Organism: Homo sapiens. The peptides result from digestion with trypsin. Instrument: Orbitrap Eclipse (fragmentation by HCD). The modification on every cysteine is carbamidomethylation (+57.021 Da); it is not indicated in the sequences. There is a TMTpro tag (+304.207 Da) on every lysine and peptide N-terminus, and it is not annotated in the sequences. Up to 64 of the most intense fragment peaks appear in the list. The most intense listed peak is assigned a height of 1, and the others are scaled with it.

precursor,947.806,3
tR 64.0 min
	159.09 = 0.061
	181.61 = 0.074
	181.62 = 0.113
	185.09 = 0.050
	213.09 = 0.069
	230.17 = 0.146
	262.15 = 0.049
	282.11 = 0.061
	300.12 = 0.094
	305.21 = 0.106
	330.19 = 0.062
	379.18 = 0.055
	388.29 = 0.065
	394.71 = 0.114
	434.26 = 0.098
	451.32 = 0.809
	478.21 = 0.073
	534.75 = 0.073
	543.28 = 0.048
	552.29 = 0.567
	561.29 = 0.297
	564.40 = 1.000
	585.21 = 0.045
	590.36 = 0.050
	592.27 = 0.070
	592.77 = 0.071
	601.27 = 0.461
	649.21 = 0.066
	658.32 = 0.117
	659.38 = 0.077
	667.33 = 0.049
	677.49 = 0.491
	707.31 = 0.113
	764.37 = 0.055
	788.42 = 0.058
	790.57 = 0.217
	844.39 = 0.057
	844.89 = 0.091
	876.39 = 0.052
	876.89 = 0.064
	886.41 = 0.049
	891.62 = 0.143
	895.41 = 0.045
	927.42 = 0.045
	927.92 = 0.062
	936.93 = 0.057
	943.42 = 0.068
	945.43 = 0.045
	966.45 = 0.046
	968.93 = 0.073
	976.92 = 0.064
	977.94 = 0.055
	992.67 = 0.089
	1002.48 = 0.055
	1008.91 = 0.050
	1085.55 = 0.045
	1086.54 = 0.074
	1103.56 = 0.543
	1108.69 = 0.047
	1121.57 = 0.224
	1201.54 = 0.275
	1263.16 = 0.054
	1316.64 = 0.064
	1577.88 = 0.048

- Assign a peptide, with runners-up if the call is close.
  1. ERS(ph)ESLDPDSSM(ox)DTTLILK, probability 0.99

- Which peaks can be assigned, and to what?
  185.09 is internal DP-CO, 213.09 is internal DP, 282.11 is internal PDS-H2O, 300.12 is internal PDS, 305.21 is cleaved tag, 330.19 is b3-H3PO4++, 379.18 is b3++, 394.71 is b4-H3PO4++, 434.26 is b1, 451.32 is y1, 478.21 is b5-H2O++, 534.75 is b6-H2O++, 552.29 is b7-H3PO4++, 564.40 is y2, 590.36 is b2, 592.27 is b7-H2O++, 592.77 is b7-H2O++ isotope, 601.27 is b7++, 649.21 is internal PDSSM(ox)D, 658.32 is b9-H3PO4++, 659.38 is b3-H3PO4, 677.49 is y3, 707.31 is b9++, 788.42 is b4-H3PO4, 790.57 is y4, 876.39 is b13-H3PO4++, 876.89 is b13-H3PO4++ isotope, 891.62 is y5, 992.67 is y6, 1103.56 is b7-H3PO4, 1201.54 is b7

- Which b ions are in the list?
  b1, b2, b3, b7 and b9.

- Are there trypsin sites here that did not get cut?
  1 in total, after R2.